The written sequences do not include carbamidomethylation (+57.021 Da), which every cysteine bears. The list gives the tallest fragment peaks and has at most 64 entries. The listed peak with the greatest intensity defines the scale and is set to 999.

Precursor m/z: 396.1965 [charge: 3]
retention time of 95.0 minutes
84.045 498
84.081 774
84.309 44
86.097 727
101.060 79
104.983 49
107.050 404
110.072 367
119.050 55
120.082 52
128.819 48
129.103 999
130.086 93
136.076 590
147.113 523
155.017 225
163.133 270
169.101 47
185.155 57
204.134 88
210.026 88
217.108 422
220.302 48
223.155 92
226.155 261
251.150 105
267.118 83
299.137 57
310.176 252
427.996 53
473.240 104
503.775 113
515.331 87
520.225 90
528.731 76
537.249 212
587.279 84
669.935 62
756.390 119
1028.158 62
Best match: IKDDQNYYK, high, 99%
Mass error: +0.9 ppm | Cleavages seen: 5 of 8 | Precursor neutral mass: 1185.568 Da | Stretches of unproven order: K2-Q5
Fragment assignments:
84.045 → Imm-Q-NH3
84.081 → Imm-K-NH3
86.097 → Imm-L/I
129.103 → y1-H2O
130.086 → y1-NH3
136.076 → Imm-Y
147.113 → y1
310.176 → y2
473.240 → y3
528.731 → y8-NH3^2
537.249 → y8^2
587.279 → y4

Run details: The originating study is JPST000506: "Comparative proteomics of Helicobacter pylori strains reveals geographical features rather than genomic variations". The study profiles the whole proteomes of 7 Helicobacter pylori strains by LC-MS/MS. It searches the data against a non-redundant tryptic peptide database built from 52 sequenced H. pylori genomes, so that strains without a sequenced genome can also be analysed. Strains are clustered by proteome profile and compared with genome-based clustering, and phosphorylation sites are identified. Conditions of this sample: organism: Helicobacter pylori. Proteins were cut into peptides with trypsin.